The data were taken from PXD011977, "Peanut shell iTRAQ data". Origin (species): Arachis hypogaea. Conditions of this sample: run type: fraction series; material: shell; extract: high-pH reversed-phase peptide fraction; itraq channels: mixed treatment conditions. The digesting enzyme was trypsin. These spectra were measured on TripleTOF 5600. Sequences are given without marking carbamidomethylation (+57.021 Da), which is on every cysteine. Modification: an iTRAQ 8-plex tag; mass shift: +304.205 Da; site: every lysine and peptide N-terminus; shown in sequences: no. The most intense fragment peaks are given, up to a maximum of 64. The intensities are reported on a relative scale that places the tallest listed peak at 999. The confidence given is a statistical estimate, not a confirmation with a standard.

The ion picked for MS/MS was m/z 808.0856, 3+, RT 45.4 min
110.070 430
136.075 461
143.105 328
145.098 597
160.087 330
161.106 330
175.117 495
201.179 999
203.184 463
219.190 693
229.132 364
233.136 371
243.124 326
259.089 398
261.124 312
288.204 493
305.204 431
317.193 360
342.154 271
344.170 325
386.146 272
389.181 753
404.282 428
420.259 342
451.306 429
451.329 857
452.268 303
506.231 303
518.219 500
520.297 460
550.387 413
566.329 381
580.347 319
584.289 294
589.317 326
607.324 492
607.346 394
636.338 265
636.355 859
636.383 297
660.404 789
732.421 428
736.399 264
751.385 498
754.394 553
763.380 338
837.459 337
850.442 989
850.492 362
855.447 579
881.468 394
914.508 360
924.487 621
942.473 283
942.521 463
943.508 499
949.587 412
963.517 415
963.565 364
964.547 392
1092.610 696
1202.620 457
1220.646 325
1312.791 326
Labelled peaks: 175.117 [y1 +R]; 636.338 [y6]; 751.385 [y7 +D]; 850.442 [y8 +V]; 963.517 [y9 +I]; 1220.646 [y11 +QE]; 520.297 [b2 +TN]; 607.346 [b3 +S]; 754.394 [b4 +F]; 855.447 [b5 +T]; 942.473 [b6 +S]; 1202.620 [b8 +PY]; 229.132 [y2-NH3]; 589.317 [b3-H2O]; 736.399 [b4-H2O]; 924.487 [b6-H2O]; 389.181 [internal PYQ]; 518.219 [internal PYQE]; 136.075 [immonium Y]
Call: TNSFTSPYQEIVDAYGVAR
Certainty: very high
Other candidates: nothing close
PTMs: only the fixed ones; Elemental formula: C101[13C]7H164N27[15N]O35; Mass error: +9.5 ppm; Matched intensity: 31%; Backbone bonds with an ion: 11 of 18; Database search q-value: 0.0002